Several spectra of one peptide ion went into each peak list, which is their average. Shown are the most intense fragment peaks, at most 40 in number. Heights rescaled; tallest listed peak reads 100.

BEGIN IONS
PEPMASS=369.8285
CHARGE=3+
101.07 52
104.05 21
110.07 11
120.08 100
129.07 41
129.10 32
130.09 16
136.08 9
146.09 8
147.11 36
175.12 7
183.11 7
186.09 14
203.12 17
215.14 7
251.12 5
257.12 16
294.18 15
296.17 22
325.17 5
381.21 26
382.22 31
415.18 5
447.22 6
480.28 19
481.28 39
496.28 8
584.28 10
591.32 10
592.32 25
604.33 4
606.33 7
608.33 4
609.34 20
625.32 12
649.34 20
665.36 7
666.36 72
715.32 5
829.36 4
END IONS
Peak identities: 147.11 [y1], 447.22 [y4], 584.28 [y5], 715.32 [y6], 829.36 [y7], 415.18 [y7^2], 129.10 [y1-H2O], 130.09 [y1-NH3], 104.05 [immonium M], 110.07 [immonium H], 120.08 [immonium F]
Peptide: FMNMHDNAK, probability 99%
Modifications: none; Monoisotopic mass: 1106.4637 Da; Share of listed intensity explained: 32%; Backbone bonds with an ion: 5 of 8; Protein match: 2,7-anhydro-N-acetylneuraminate hydratase (nanY, P39353); Stretches of unproven order: F1-M2, D6-A8

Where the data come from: Sample species: Escherichia coli. Precursor fragmentation: HCD.